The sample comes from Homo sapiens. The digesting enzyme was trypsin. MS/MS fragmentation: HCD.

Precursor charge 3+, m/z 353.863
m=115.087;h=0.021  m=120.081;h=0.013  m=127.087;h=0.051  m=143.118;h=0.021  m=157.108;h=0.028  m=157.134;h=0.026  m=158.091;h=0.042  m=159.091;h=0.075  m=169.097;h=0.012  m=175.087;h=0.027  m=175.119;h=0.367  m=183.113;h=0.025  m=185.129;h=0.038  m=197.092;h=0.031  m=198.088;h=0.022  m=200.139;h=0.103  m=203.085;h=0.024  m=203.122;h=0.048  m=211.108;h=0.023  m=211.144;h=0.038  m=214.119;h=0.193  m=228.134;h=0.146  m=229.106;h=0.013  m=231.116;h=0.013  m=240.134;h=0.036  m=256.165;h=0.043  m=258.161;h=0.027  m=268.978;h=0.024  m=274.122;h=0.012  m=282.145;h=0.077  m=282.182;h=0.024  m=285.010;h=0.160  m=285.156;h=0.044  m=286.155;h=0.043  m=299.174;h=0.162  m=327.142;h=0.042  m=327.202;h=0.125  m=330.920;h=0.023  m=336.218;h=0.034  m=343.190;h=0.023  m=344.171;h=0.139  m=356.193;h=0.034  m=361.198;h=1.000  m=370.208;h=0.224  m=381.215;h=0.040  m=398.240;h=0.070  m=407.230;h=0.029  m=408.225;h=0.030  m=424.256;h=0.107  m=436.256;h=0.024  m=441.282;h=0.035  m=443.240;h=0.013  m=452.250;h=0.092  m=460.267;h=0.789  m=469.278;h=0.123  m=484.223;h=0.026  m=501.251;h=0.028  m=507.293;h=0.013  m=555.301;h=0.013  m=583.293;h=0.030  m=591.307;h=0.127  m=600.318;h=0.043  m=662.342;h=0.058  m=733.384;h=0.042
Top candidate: VNLAAMVWR (very high, 99%)
Chemical formula: C48H78N14O11S | Theoretical neutral mass: 1058.5695 Da | Protein's organism: Homo sapiens
Identified fragments: 157.108 [y1-H2O]; 157.134 [int. LA-CO]; 158.091 [y1-NH3]; 159.091 [W immonium]; 175.119 [y1]; 185.129 [int. LA]; 197.092 [b2-NH3]; 200.139 [int. NL-CO]; 203.085 [int. AM]; 203.122 [int. MV-CO]; 214.119 [b2]; 228.134 [int. NL]; 231.116 [int. MV]; 256.165 [int. LAA]; 258.161 [int. VW-CO]; 274.122 [int. AAM]; 286.155 [int. VW]; 299.174 [int. NLA]; 327.202 [b3]; 343.190 [y2-H2O]; 344.171 [y2-NH3]; 361.198 [y2]; 370.208 [int. NLAA]; 381.215 [b4-NH3]; 398.240 [b4]; 441.282 [a5]; 443.240 [y3-NH3]; 452.250 [b5-NH3]; 460.267 [y3]; 469.278 [b5]; 583.293 [b6-NH3]; 591.307 [y4]; 600.318 [b6]; 662.342 [y5]; 733.384 [y6]